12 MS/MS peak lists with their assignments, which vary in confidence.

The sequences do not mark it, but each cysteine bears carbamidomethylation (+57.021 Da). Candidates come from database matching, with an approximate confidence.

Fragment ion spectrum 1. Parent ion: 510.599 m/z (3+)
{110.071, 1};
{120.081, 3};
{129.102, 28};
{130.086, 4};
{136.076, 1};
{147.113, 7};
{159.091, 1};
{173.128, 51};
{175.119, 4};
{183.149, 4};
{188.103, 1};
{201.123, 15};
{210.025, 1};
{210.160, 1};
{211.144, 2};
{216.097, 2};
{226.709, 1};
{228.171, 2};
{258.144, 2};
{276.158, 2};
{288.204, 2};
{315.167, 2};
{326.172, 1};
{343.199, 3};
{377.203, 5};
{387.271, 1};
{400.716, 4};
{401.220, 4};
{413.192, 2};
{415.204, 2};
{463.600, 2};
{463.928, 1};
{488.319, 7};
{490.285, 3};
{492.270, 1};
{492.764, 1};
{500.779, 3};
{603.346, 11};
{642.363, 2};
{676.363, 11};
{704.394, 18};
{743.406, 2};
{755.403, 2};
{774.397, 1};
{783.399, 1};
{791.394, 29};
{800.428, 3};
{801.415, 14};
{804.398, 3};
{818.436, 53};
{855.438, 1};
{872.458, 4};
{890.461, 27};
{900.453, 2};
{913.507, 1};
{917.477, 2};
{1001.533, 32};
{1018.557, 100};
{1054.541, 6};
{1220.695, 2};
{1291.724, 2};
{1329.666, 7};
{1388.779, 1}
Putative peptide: KVDWLTEKM[Oxidation]HAR (90%)
Chemical formula: C67H108N20O19S | Calculated mass: 1528.7820 Da | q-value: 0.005
Fragment matches:
mz,ion
1001.533,y8
175.119,y1
872.458,b7
343.199,b3
500.779,b8(2+)
228.171,b2
743.406,b6
642.363,b5
211.144,b2-NH3
492.270,b8-NH3(2+)
110.071,H immonium
855.438,b7-NH3
326.172,b3-NH3
210.160,b2-H2O
159.091,W immonium

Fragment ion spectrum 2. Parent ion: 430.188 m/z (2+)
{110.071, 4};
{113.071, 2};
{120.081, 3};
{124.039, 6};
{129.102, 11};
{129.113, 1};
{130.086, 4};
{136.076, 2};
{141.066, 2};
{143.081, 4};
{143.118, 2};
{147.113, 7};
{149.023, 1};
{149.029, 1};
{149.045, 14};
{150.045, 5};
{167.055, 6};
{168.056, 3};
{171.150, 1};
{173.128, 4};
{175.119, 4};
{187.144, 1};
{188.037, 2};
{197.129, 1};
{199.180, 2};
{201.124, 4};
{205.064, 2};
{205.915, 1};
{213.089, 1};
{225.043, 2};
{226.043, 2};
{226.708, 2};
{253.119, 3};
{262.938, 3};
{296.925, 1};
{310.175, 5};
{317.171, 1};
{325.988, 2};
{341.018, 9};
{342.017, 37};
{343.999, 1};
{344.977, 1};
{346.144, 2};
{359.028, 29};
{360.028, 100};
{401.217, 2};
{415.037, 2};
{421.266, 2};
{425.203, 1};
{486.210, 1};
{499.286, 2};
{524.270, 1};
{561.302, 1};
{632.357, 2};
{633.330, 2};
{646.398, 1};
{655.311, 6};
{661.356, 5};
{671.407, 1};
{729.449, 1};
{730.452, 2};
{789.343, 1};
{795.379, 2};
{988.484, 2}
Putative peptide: GM[Oxidation]MVDYK (90%)
Chemical formula: C36H58N8O12S2 | Calculated mass: 858.3616 Da | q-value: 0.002 | Source protein: CLK4-associating serine/arginine rich protein (CLASRP, Q8N2M8) | Position in protein: 14-20
Fragment matches:
mz,ion
129.102,y1-H2O
147.113,y1
655.311,y5
310.175,y2
130.086,y1-NH3
136.076,Y immonium
205.064,b2
141.066,b2-CH4SO
524.270,y4
425.203,y3

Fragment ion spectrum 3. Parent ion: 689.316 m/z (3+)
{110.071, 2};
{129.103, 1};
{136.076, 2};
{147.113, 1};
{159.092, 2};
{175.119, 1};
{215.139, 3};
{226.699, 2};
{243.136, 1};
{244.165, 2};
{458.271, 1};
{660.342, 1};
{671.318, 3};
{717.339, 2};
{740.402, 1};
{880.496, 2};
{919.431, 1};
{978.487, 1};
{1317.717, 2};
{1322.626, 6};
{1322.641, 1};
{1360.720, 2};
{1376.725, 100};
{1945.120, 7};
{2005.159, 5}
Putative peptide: ELEGWEPDDDPIEEHKK (90%)
Chemical formula: C90H132N22O34 | Calculated mass: 2064.9276 Da | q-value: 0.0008 | Source protein: Baculoviral IAP repeat-containing protein 5 (BIRC5, O15392) | Position in protein: 63-79
Fragment matches:
mz,ion
1322.626,y11
215.139,a2
110.071,H immonium
159.092,W immonium
717.339,y12-H2O(2+)
880.496,y7
129.103,y1-H2O
147.113,y1
243.136,b2
978.487,y8-NH3

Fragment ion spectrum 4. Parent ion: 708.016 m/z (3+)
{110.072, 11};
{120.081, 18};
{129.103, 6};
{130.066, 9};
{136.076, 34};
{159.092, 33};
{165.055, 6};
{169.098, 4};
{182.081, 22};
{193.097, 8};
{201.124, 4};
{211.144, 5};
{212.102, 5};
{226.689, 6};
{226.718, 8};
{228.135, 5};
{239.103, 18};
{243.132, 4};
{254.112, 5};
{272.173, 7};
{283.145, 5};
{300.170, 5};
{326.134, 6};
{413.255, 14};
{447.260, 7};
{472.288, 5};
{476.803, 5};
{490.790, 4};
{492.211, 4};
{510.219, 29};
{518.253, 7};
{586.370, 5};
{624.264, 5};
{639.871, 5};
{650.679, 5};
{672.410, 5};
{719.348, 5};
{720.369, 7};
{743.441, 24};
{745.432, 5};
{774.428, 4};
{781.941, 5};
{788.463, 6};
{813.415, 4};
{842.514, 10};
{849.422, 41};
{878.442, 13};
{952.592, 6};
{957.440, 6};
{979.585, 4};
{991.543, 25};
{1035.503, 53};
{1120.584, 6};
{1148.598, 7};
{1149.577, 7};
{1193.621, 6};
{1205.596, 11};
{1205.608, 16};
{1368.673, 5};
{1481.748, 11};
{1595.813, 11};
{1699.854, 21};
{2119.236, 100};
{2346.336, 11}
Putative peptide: YDHMRSALLERMPVM[Oxidation]EK (45%) or YDHMRSALLERM[Oxidation]PVMEK (15%)
Fragment matches (top candidate):
mz,ion
1035.503,y8
136.076,Y immonium
1699.854,b14
110.072,H immonium
130.066,y2-NH3(2+)
518.253,y8(2+)
1148.598,y9
957.440,b8-NH3
129.103,y1-H2O
212.102,y3(2+)

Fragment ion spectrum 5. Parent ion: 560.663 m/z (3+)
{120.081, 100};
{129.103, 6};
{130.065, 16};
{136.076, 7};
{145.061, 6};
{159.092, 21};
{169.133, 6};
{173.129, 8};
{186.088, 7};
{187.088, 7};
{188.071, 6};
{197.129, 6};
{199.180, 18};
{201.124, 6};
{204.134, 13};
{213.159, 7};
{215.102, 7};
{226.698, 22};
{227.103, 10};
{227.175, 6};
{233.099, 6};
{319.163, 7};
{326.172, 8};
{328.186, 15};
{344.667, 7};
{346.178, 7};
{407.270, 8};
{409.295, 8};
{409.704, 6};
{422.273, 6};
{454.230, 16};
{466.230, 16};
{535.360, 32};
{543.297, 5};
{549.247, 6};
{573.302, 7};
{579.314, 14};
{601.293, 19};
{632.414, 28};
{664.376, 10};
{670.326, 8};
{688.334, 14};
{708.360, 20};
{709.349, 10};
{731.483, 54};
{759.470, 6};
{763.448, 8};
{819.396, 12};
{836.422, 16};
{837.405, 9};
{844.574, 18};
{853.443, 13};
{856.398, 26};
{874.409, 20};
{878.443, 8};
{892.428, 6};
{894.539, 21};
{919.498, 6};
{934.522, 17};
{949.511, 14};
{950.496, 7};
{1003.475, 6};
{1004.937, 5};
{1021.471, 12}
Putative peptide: KPPVIPVLQEIFDGK (99%)
Chemical formula: C80H130N18O21 | Calculated mass: 1678.9658 Da | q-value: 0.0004 | Source protein: Terminal uridylyltransferase 4 (TUT4, Q5TAX3) | Position in protein: 1136-1150
Fragment matches:
mz,ion
120.081,F immonium
731.483,b7
535.360,b5
632.414,b6
708.360,y6
844.574,b8
836.422,y7
466.230,y4
949.511,y8
579.314,y5
204.134,y2
819.396,y7-NH3
213.159,internal VI
319.163,y3
129.103,y1-H2O
197.129,internal PV
409.704,y7-H2O(2+)
169.133,internal PV-CO
422.273,b4

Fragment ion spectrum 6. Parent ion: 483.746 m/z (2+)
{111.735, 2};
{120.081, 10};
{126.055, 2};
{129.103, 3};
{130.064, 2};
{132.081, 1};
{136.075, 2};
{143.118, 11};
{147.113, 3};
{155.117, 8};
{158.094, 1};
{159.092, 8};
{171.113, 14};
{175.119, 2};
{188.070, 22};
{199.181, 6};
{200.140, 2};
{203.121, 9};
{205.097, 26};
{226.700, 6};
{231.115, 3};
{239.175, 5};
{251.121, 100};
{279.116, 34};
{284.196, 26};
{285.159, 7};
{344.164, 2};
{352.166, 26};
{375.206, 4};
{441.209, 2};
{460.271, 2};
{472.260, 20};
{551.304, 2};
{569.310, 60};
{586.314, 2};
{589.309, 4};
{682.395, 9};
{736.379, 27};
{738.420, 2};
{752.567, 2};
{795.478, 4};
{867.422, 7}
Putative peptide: VMFEVWR (85%)
Chemical formula: C46H67N11O10S | Calculated mass: 965.4793 Da | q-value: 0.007 | Source protein: Nuclear cap-binding protein subunit 1 (NCBP1, Q09161) | Position in protein: 589-595
Fragment matches:
mz,ion
736.379,y5
120.081,F immonium
203.121,a2
159.092,W immonium
867.422,y6
589.309,y4
231.115,b2
460.271,y3
175.119,y1
158.094,y1-NH3

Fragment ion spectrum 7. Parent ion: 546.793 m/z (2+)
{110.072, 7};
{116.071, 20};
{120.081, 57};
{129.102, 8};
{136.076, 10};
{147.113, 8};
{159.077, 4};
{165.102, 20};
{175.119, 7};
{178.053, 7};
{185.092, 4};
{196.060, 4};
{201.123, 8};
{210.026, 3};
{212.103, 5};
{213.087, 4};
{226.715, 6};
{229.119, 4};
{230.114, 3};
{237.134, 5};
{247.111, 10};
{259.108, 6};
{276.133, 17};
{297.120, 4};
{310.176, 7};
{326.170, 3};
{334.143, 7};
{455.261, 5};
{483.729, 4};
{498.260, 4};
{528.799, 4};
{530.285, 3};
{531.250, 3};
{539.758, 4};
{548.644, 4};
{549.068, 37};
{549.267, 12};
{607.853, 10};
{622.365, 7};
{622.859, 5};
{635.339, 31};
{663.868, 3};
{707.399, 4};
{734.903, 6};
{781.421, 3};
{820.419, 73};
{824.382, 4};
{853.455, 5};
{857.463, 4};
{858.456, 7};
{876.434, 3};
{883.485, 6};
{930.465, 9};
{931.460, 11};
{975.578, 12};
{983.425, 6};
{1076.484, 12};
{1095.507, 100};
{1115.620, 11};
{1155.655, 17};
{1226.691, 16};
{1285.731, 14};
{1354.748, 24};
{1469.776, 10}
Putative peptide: no reliable match

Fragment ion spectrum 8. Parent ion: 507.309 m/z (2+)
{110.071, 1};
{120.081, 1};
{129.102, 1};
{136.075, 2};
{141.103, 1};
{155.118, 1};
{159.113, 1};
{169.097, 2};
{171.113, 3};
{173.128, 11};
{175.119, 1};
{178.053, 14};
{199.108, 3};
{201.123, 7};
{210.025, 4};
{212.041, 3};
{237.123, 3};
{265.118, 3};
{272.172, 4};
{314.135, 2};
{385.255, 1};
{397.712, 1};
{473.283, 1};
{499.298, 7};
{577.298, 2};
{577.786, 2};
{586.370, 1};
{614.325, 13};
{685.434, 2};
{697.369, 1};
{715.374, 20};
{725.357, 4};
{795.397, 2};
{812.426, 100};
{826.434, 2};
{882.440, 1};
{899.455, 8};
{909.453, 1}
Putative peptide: TVQVIVQAR (85%)
Chemical formula: C44H80N14O13 | Calculated mass: 1012.6029 Da | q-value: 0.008 | Source protein: Autophagy-related protein 13 (ATG13, O75143) | Position in protein: 24-32
Fragment matches:
mz,ion
173.128,a2
201.123,b2
685.434,y6
175.119,y1
586.370,y5
473.283,y4

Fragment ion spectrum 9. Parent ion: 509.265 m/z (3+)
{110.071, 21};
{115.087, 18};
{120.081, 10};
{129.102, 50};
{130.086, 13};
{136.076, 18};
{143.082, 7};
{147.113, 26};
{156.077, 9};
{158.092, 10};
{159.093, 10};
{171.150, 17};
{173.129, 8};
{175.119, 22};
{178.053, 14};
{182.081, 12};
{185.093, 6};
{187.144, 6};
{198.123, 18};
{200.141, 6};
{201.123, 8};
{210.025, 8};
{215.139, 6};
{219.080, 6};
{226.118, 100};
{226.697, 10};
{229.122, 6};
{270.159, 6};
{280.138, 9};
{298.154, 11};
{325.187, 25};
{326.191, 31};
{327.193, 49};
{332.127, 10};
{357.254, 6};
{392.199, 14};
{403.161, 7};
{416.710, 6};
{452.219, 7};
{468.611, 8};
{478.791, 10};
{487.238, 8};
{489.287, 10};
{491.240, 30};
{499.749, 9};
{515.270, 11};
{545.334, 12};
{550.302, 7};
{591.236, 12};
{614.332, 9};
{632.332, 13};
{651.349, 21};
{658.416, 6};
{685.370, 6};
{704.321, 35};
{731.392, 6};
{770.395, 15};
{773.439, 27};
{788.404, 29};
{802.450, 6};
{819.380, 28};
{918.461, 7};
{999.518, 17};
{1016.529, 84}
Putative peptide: unknown

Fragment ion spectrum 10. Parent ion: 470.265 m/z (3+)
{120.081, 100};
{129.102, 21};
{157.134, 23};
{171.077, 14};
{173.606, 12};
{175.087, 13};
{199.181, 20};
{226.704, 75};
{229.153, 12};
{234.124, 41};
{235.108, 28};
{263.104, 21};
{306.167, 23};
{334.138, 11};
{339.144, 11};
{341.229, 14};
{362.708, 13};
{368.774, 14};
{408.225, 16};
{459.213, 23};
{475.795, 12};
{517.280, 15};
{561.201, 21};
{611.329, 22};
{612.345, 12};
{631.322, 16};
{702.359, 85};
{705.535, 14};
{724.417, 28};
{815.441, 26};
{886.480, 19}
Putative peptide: EDTLLLIGHLER (45%)
Fragment matches:
mz,ion
724.417,y6
459.213,b4
306.167,y5(2+)
611.329,y5
362.708,y6(2+)
475.795,y8(2+)

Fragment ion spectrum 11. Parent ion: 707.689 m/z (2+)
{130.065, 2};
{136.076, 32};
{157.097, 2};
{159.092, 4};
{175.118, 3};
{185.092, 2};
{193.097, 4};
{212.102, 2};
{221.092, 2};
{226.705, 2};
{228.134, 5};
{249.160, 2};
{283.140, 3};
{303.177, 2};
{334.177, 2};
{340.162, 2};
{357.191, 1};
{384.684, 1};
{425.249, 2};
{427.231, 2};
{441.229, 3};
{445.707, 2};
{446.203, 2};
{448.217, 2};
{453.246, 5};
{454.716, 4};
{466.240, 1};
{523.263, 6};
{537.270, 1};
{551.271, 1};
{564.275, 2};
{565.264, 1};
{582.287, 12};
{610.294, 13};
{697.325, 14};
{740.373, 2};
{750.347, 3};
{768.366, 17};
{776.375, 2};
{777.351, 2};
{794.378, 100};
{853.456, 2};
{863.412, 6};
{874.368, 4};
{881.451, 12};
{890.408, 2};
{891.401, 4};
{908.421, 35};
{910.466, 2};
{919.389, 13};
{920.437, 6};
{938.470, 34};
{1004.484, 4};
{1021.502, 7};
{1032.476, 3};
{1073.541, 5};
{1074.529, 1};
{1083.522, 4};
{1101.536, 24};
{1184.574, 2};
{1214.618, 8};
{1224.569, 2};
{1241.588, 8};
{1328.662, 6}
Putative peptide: no reliable match

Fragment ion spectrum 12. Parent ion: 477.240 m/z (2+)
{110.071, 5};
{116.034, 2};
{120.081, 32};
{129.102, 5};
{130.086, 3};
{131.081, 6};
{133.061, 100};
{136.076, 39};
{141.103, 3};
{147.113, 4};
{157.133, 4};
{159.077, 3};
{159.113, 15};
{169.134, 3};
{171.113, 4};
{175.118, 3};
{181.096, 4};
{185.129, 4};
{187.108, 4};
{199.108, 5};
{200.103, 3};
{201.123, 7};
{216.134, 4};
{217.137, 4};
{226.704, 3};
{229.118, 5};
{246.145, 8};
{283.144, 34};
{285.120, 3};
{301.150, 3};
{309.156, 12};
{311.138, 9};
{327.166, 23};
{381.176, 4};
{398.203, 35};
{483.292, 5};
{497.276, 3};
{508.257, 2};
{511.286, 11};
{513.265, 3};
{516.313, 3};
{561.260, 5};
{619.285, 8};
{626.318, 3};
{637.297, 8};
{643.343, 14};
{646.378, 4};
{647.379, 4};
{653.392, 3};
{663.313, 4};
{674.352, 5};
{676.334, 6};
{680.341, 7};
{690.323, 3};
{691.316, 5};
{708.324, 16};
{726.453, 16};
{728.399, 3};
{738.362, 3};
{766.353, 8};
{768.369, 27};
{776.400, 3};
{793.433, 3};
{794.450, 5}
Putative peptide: not identified

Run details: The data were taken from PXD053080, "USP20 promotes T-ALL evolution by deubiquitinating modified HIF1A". Sample species: Homo sapiens. Proteins were cut into peptides with trypsin. Source instrument: Orbitrap Exploris 480. Note that fragments of known charge are reported as if singly charged.